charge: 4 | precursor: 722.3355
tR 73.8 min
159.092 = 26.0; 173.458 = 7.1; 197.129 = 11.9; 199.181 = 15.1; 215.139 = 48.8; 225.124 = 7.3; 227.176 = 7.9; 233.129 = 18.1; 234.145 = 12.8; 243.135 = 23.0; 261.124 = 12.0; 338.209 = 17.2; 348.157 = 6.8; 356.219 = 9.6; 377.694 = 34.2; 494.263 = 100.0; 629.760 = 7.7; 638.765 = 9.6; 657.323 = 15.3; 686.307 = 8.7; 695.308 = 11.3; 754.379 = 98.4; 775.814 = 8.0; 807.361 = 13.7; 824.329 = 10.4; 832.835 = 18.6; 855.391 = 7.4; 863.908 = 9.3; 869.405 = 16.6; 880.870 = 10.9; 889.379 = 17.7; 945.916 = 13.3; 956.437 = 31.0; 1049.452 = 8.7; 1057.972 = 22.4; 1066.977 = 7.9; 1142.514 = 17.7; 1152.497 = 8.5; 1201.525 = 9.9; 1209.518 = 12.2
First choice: EIILNGNEEEHHESIWSDPYPYSK
Confidence: 0.90
PTMs: none
Precursor mass error: -0.5 ppm
Backbone bonds with an ion: 11 of 23
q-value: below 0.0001
Protein: 3 beta-hydroxysteroid dehydrogenase/Delta 5-->4-isomerase type 6 (Hsd3b6, O35469)
Location: 136-159
Stretches of unproven order: E1-I2, G6-I15, P21-Y22, S23-K24
Fragment ions: 494.26 = y4+, 754.38 = y6+, 215.14 = a2+, 377.69 = y6++, 956.44 = y8+, 159.09 = immonium W, 243.14 = b2+, 1057.97 = b18-H2O++, 233.13 = internal PY-CO, 1142.51 = y9+, 338.21 = b3-H2O+, 869.41 = y7+, 657.32 = y5+, 199.18 = internal II-CO, 807.36 = b14-H2O++, 234.15 = y2+, 1209.52 = y20++, 261.12 = internal PY, 356.22 = b3+, 863.91 = b15-H2O++, 1152.50 = y19++, 1066.98 = b18++, 227.18 = internal II, 225.12 = b2-H2O+, 348.16 = internal PYS

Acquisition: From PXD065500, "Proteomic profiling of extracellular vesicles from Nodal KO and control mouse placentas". The sample analysed here came from Mus musculus. Recorded for this sample: material: placental extracellular vesicles; time: embryonic day 10.5; extract: size exclusion chromatography EVs, gel band. enzyme=trypsin. Instrument | Orbitrap Fusion.